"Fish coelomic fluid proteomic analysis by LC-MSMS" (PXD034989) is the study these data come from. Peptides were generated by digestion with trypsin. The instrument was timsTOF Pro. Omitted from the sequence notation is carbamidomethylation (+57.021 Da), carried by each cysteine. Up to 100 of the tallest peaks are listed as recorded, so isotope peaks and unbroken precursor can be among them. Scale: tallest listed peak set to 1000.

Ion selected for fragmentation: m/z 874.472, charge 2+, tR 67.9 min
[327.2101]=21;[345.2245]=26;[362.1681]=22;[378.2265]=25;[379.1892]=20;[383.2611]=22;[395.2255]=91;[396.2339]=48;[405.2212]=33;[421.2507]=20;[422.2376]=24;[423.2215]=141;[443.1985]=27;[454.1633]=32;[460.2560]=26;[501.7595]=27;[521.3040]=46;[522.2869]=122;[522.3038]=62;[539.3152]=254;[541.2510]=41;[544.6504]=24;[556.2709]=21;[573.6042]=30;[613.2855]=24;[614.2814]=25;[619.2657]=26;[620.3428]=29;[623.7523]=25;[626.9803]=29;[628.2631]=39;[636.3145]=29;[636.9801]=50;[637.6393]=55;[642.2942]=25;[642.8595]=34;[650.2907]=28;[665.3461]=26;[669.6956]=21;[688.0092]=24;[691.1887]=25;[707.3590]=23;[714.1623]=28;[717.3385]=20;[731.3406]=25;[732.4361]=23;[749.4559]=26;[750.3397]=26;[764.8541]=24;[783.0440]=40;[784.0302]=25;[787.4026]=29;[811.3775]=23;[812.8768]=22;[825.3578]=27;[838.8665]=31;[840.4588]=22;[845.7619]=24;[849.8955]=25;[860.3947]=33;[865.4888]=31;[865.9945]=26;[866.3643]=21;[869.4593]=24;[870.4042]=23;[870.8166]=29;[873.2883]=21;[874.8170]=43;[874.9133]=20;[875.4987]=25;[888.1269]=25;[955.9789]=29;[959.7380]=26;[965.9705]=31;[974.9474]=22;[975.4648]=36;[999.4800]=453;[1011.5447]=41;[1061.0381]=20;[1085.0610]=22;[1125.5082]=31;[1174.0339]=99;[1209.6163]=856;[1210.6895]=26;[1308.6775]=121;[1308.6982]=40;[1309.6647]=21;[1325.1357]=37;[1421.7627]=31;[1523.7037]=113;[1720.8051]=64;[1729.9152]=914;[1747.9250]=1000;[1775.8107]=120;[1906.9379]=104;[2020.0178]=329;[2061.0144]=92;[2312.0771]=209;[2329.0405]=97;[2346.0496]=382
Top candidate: QPTIVPIPDNNVDIGR
Probability correct: 90%
PTMs: none; Molecular formula: C76H126N22O25; Explained intensity: 40%; Backbone bonds with an ion: 7 of 15; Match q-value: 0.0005; Order not fixed by the main ion series: Q1-T3, P6-I7, P8-D9, N10-V12, I14-R16
Fragment assignments: 1747.93 [prec], 1209.62 [y11], 999.48 [y9], 539.32 [b5], 423.22 [b4-NH3], 522.29 [b5-NH3], 521.30 [b5-H2O], 1308.70 [y12], 1421.76 [y13], 787.40 [y7], 443.20 [y8-NH3²⁺], 345.22 [y3], 460.26 [y4], 749.46 [b7], 422.24 [b4-H2O], 732.44 [b7-NH3], 327.21 [y3-H2O]